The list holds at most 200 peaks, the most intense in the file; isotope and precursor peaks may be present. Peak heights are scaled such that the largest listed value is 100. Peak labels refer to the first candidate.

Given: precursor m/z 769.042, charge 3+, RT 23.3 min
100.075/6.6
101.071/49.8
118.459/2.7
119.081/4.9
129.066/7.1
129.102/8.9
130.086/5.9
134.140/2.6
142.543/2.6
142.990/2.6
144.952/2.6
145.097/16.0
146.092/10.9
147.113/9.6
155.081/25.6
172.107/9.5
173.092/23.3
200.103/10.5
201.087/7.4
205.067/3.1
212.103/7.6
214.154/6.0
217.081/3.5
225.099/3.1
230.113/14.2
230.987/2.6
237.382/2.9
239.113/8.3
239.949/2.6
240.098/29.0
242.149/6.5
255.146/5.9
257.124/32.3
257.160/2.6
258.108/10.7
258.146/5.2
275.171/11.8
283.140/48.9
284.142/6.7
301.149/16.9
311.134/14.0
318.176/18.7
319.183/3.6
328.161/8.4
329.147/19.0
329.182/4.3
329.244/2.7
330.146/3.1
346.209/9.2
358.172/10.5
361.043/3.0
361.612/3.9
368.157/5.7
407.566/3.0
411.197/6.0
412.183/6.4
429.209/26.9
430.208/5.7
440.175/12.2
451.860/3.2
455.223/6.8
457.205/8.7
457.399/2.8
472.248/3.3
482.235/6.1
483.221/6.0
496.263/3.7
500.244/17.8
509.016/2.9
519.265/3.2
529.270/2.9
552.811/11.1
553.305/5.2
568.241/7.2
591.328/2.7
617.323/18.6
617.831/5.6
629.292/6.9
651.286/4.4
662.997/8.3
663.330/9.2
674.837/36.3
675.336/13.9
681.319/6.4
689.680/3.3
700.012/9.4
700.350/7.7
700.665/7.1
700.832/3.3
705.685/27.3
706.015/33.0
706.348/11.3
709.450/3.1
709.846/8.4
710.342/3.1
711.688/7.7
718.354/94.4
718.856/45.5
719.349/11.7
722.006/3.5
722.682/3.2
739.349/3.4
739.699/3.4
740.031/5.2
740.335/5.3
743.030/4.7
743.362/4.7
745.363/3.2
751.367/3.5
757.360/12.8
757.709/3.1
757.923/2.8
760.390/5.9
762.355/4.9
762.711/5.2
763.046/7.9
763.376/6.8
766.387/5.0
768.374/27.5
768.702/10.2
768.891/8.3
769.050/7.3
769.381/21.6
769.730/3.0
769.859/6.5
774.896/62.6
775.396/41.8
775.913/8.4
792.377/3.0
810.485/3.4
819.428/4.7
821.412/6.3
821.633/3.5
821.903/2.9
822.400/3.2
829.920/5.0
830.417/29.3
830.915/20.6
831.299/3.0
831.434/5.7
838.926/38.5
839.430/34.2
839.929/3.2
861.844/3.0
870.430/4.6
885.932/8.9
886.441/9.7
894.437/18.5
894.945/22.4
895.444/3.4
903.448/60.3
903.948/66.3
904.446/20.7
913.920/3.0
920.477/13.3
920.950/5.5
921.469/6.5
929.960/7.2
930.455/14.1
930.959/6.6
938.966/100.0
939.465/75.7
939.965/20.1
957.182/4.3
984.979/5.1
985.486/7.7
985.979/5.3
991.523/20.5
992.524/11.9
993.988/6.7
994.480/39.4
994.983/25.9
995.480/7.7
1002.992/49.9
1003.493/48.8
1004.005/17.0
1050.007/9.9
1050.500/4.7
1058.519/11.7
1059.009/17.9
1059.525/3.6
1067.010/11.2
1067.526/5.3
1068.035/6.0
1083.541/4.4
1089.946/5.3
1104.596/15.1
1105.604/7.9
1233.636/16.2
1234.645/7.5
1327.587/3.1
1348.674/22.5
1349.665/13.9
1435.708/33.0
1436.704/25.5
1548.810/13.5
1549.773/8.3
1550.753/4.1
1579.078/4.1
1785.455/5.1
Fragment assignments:
ion	m/z
immonium Q	101.071
y_1-H2O+	129.102
y_1-NH3+	130.086
a_2+	145.097
y_1+	147.113
b_2-H2O+	155.081
internal QA-CO	172.107
b_2+	173.092
internal QA	200.103
internal AE	201.087
internal TQ-H2O	212.103
internal QL-CO	214.154
internal TQ	230.113
internal EQ-H2O	240.098
internal QL	242.149
internal QQ	257.124
y_2-H2O+	257.160
internal EQ	258.108
y_2-NH3+	258.146
y_2+	275.171
b_3-H2O+	283.140
b_3-H2O+ isotope	284.142
b_3+	301.149
internal QAE-H2O	311.134
internal QQA	328.161
internal QAE	329.147
y_3-NH3+	329.182
y_3+	346.209
internal TQQ	358.172
b_4-H2O+	411.197
b_4-NH3+	412.183
b_4+	429.209
b_4+ isotope	430.208
internal QQAE	457.205
a_5+	472.248
b_5-H2O+	482.235
b_5-NH3+	483.221
y_9++	496.263
b_5+	500.244
y_10++	552.811
y_11++	617.323
b_6+	629.292
y_12++	674.837
y_12++ isotope	675.336
y_13-NH3++	709.846
y_13-NH3++ isotope	710.342
y_19+++	711.688
y_13++	718.354
y_13++ isotope	718.856
b_7-H2O+	739.349
y_20+++	745.363
b_7+	757.360
y_14-NH3++	766.387
p+++	769.050
y_14++	774.896
y_14++ isotope	775.396
y_7+	819.428
y_15-H2O++	829.920
y_15-NH3++	830.417
y_15-NH3++ isotope	830.915
y_15++	838.926
y_15++ isotope	839.430
y_15++ 2nd isotope	839.929
b_8+	870.430
y_16-H2O++	894.437
y_16-NH3++	894.945
y_16-NH3++ isotope	895.444
y_16++	903.448
y_16++ isotope	903.948
y_16++ 2nd isotope	904.446
y_8+	920.477
b_17-H2O++	920.950
y_17-NH3++	930.455
y_17-NH3++ isotope	930.959
y_17++	938.966
y_17++ isotope	939.465
y_17++ 2nd isotope	939.965
y_9+	991.523
y_9+ isotope	992.524
y_18-H2O++	993.988
y_18-NH3++	994.480
y_18-NH3++ isotope	994.983
y_18-NH3++ 2nd isotope	995.480
y_18++	1002.992
y_18++ isotope	1003.493
y_19-NH3++	1058.519
y_19++	1067.010
y_10+	1104.596
y_10+ isotope	1105.604
y_11+	1233.636
y_11+ isotope	1234.645
y_12+	1348.674
y_13+	1435.708
y_13+ isotope	1436.704
y_14+	1548.810
First choice: ATQQAEQLSN[Deamidated]ELATERSTAQK
Est. probability: 99%
Modifications: deamidation on N10
Chemical formula: C93H157N29O39
Calculated mass: 2304.1193 Da
Share of listed intensity explained: 73%
Bond coverage: 17 of 20
Precursor neutral mass: 2304.104 Da

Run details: The sample under study is from Homo sapiens. For digestion, trypsin was used. Dissociation method: HCD.